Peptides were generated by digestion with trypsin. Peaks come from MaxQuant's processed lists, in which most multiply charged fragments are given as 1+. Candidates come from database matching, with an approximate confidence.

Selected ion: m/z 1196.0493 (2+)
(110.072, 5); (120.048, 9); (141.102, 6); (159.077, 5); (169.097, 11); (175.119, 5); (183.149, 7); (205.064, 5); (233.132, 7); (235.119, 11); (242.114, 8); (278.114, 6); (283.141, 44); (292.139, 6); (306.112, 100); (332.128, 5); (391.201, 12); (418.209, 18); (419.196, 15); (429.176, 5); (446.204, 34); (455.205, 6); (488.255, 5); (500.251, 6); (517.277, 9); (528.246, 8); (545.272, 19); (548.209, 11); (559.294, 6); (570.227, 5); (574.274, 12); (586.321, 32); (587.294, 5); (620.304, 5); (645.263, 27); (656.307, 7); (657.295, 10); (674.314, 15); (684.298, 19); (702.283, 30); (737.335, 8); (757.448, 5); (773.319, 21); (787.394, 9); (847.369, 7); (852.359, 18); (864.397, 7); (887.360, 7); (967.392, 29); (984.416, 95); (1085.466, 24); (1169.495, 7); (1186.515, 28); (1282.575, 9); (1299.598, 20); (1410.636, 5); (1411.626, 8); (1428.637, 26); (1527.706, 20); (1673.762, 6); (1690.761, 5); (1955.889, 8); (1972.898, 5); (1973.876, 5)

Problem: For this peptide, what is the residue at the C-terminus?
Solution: Asparagine, written N.

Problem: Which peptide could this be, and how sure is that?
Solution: TGM(+15.99)LPANYVELTTPNAGPHYDN
Reliability: 99%

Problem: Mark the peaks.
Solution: y4 (548.209), y5 (645.263), y6 (702.283), y7 (773.319), y8 (887.360), y9 (984.416), y10 (1085.466), y11 (1186.515), y12 (1299.598), y13 (1428.637), y14 (1527.706), y15 (1690.761), y18 (1972.898), b2 (159.077), b3 (306.112), b4 (419.196), b8 (864.397), y9-NH3 (967.392), y11-NH3 (1169.495), y12-NH3 (1282.575), y13-H2O (1410.636), y13-NH3 (1411.626), y15-NH3 (1673.762), y18-NH3 (1955.889), b3-CH4SO (242.114), b7-NH3 (684.298), b8-NH3 (847.369), a3 (278.114), a4 (391.201), int. PA-CO (141.102), int. PA (169.097), int. GM(+15.99) (205.064), int. PH (235.119), int. PAN (283.141), int. GPH (292.139), int. PANY (446.204), int. GPHY (455.205), int. PANYV (545.272), int. PNAGPH (574.274), int. PANYVE (674.314), imm. H (110.072)